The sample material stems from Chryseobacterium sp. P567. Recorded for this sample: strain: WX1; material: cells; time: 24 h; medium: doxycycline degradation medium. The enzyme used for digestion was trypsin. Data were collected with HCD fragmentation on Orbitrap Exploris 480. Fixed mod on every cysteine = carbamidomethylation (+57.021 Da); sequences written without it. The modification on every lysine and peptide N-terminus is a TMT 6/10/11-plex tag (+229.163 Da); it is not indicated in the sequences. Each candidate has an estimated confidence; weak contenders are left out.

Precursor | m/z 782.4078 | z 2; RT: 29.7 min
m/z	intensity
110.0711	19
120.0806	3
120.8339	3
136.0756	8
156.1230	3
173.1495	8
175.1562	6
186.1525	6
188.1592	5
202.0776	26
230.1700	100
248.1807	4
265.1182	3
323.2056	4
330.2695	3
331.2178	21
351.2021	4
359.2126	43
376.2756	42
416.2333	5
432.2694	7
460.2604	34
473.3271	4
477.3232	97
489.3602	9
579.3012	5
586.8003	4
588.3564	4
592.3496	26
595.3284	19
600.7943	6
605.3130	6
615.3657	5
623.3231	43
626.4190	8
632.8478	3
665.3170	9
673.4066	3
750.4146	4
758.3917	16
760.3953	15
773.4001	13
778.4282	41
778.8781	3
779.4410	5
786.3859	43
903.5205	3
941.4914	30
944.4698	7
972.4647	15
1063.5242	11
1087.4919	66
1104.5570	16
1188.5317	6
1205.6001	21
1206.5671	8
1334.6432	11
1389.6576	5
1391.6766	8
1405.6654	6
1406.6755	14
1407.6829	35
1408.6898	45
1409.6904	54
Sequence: ETYYWDTK
Estimated probability: 99%
PTMs: only the fixed ones
Formula: C68[13C]8H108N12[15N]2O21
Backbone bonds with an ion: 7 of 7
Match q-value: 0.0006
Labelled peaks: y1 (376.2756); y2 (477.3232); y3 (592.3496); y4 (778.4282); y5 (941.4914); y6 (1104.5570); y7 (1205.6001); b1 (359.2126); b2 (460.2604); b3 (623.3231); b4 (786.3859); b5 (972.4647); b6 (1087.4919); b7 (1188.5317); b3-H2O (605.3130); a1 (331.2178); a2 (432.2694); a3 (595.3284); a4 (758.3917); a5 (944.4698); p-H2O++ (773.4001); int. TY (265.1182); imm. Y (136.0756); intact tag (230.1700)